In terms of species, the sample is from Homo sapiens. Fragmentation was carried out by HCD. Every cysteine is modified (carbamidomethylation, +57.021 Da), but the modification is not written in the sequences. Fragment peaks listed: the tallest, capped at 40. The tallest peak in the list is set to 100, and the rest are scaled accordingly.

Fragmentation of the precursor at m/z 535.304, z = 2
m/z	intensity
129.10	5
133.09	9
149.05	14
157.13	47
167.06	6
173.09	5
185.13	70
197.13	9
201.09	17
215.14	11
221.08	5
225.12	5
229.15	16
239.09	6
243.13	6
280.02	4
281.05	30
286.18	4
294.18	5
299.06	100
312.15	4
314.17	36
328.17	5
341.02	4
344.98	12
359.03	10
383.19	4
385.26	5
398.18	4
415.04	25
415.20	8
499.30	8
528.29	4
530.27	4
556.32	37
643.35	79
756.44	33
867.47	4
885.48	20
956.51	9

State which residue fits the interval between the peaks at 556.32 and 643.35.
Gap: 87.03 | Match: serine (S) | Residue mass: 87.03

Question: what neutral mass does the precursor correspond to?
The neutral mass is 1068.593 Da, from (m/z − 1.00728) × 2.

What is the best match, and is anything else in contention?
IAELSGNRPL (high, 99%)

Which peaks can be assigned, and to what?
229.15,y2 +PL
385.26,y3 +R
499.30,y4 +N
556.32,y5 +G
643.35,y6 +S
756.44,y7 +L
885.48,y8 +E
956.51,y9 +A
185.13,b2 +IA
314.17,b3 +E
867.47,y8-H2O
157.13,a2
286.18,a3
173.09,int. AE-CO
201.09,int. AE
215.14,int. EL-CO
225.12,int. EL-H2O
243.13,int. EL
328.17,int. GNR
415.20,int. SGNR

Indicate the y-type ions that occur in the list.
y2, y3, y4, y5, y6, y7, y8 and y9.

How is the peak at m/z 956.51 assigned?
The peak at m/z 956.51 is the ion y9, which here means the last 9 residues (AELSGNRPL), charge 1+.